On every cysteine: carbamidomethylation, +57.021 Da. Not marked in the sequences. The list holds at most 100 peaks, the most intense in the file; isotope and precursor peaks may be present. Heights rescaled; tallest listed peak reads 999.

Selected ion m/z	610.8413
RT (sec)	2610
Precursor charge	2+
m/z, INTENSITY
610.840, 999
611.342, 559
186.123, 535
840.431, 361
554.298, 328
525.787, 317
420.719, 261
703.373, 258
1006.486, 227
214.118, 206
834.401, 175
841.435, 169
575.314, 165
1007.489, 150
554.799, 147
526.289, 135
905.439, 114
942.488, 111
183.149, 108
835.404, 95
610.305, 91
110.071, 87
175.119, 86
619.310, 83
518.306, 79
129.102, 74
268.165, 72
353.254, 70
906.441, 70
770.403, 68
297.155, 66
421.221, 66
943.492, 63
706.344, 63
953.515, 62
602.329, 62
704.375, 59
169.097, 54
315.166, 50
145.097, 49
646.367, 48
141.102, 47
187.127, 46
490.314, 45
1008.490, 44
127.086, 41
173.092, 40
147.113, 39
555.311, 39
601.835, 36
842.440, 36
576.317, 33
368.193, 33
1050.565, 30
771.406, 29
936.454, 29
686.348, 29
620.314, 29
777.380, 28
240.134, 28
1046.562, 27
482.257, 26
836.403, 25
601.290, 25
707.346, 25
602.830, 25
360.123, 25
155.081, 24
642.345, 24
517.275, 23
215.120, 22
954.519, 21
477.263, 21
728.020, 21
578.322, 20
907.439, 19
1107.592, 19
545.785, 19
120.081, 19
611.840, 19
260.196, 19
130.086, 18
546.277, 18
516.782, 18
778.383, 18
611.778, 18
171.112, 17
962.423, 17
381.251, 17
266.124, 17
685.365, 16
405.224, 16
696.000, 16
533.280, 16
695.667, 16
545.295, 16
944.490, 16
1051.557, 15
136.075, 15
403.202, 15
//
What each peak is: Imm-H 110.071, int. GP-CO 127.086, int. GP 155.081, b2+ 171.112, y1+ 175.119, int. HQ 266.124, b3+ 268.165, a4+ 353.254, b4+ 381.251, int. GPIH 405.224, y7++ 420.719, y7++ isotope 421.221, y8++ 477.263, a5+ 490.314, y9-H2O++ 516.782, y9-NH3++ 517.275, b5+ 518.306, y9++ 525.787, y9++ isotope 526.289, int. PIHQG 533.280, y10-H2O++ 545.295, y10-NH3++ 545.785, y10++ 554.298, y10++ isotope 554.799, y5+ 575.314, y5+ isotope 576.317, parent-H2O++ 601.835, parent-NH3++ 602.329, parent-NH3++ isotope 602.830, parent++ 610.840, parent++ isotope 611.342, parent++ 2nd isotope 611.840, b6+ 646.367, y6-NH3+ 686.348, y6+ 703.373, y6+ isotope 704.375, y7+ 840.431, y7+ isotope 841.435, y7+ 2nd isotope 842.440, y8+ 953.515, y8+ isotope 954.519, b10+ 1046.562, y9+ 1050.565, y10+ 1107.592
Match: LGPIHQGTLER
Probability correct: 0.99
Modified residues: none
Calculated mass: 1219.6673 Da
Precursor error: +0.6 ppm
Explained intensity: 60%
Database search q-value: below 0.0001
Observed mass: 1219.668 Da
Order not fixed by the main ion series: G7-E10
Apparently also in the isolation window: NVTAGASPM[Oxidation]DIK, charge 2, m/z 610.30; its peaks: y1+ 147.113, b2+ 214.118, y2+ 260.196, b3+ 315.166, b7+ 601.290, y5+ 619.310, y6+ 706.344, y7+ 777.380, y8+ 834.401, y9+ 905.439, y10+ 1006.486

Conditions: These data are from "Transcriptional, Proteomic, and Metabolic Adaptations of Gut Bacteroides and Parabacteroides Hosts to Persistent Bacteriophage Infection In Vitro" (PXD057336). Digestion of the proteins employed trypsin. Recorded with HCD fragmentation (instrument: Orbitrap Exploris 480).